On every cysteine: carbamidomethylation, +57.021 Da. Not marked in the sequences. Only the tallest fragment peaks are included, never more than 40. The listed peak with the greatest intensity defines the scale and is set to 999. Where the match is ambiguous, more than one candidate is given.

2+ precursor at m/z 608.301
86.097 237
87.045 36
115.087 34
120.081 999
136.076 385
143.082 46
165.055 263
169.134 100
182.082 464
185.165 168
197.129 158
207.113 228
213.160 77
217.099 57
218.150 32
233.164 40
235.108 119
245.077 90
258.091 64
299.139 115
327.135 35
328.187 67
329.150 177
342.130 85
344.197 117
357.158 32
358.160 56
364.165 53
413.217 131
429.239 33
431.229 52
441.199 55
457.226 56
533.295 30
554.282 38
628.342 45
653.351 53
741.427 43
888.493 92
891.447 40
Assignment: LVDEPVFSFY, secure
Modifications: none
Formula: C60H82N10O17
Theoretical neutral mass: 1214.5859 Da
Intensity explained: 76%
Bonds covered: 7 of 9
Protein: Peptidase A1 domain-containing protein (SMACR_03712, A0A8S8ZYK3)
Residues: 216-225
Taxon: Sordaria macrospora
Measured neutral mass: 1214.587 Da
Fragment annotation: Imm-L/I (86.097), Imm-F (120.081), Imm-Y (136.076), int. PV-CO (169.134), y1 (182.082), a2 (185.165), int. PV (197.129), int. FS-CO (207.113), b2 (213.160), int. FS-H2O (217.099), int. FS (235.108), int. DE (245.077), b3 (328.187), y2 (329.150), int. DEP (342.130), int. PVF (344.197), int. PVFS (431.229), int. VDEP (441.199), b4 (457.226), b5 (554.282), b6 (653.351)

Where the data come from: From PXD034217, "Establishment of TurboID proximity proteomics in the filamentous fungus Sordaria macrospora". The material is from Sordaria macrospora. Sample details: material: mycelium; medium: Sordaria Westergaard's medium with 50 nM biotin and 40 mg/L arginine; time: 4 days growth; treatment: biotin boost 10 µM, 30 min; extract: biotin affinity purification (Strep-Tactin). The protease here was trypsin. Instrument = Q Exactive HF. Charge deconvolution was applied to those fragments whose charge was readable.